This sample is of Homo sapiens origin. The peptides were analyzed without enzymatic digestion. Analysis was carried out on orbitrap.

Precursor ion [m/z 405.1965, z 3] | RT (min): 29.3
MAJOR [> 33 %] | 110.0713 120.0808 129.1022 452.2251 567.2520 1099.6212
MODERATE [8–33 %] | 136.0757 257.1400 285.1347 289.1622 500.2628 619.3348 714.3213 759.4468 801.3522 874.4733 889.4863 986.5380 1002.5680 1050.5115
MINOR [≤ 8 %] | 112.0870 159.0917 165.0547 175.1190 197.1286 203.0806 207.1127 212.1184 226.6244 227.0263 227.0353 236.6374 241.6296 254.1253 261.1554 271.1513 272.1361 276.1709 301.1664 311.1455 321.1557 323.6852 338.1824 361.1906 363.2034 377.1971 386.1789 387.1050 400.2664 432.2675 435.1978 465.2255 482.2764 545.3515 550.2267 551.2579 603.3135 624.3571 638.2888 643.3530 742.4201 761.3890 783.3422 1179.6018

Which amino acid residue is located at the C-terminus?
Tyrosine, written Y.

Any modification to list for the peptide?
No modifications to list.

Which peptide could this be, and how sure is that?
HFKSFDNRY - 0.99

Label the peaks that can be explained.
110.0713 imm(H); 120.0808 imm(F); 452.2251 y3+; 567.2520 y4+; 257.1400 a2+; 801.3522 y6+; 285.1347 b2+; 136.0757 imm(Y); 500.2628 b4+; 714.3213 y5+; 338.1824 y2+; 276.1709 internal FK; 321.1557 y2-NH3+; 241.6296 b4-H2O++; 435.1978 y3-NH3+; 386.1789 internal DNR; 112.0870 imm(R-NH3); 363.2034 internal FKS; 465.2255 y7++; 550.2267 y4-NH3+; 783.3422 y6-H2O+; 271.1513 internal NR